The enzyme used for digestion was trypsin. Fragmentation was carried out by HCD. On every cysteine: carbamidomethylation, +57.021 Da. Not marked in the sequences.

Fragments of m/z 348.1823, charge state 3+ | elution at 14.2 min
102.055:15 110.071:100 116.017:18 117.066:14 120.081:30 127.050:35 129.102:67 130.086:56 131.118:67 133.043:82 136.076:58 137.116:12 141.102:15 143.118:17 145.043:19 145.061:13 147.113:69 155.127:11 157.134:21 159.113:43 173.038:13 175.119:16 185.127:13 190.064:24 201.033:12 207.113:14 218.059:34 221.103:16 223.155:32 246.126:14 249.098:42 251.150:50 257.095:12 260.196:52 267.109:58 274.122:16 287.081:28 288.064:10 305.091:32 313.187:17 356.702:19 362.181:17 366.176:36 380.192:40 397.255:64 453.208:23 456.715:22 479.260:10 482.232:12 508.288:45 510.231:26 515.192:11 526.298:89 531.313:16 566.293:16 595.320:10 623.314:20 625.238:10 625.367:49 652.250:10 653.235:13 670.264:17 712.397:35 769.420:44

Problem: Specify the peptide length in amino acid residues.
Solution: 9 amino acid residues.

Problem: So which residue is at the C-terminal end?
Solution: K = lysine.

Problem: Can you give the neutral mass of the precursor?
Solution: Result 1041.525 Da; calc: (m/z − 1.00728) × 3.

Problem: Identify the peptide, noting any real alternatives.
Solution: LCGSVEHLK
P(correct): 99%

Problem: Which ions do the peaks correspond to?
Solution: 110.07 (immonium H), 526.30 (y4), 133.04 (immonium C(cam)), 147.11 (y1), 129.10 (y1-H2O), 397.26 (y3), 130.09 (y1-NH3), 260.20 (y2), 625.37 (y5), 508.29 (y4-H2O), 769.42 (y7), 380.19 (internal-EHL), 366.18 (internal-VEH), 712.40 (y6), 305.09 (internal-CGS), 287.08 (internal-CGS-H2O), 453.21 (internal-SVEH), 456.72 (y8-NH3^2), 356.70 (y6^2), 313.19 (y5^2), 362.18 (internal-EHL-H2O), 274.12 (b2), 102.06 (immonium E), 246.13 (a2), 479.26 (internal-VEHL)

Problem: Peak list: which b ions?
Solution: b2.

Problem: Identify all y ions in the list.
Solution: y1, y2, y3, y4, y5, y6 and y7.

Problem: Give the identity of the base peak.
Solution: Identity of m/z 110.071: immonium H - the immonium ion of histidine.

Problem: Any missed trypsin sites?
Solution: Count: 0.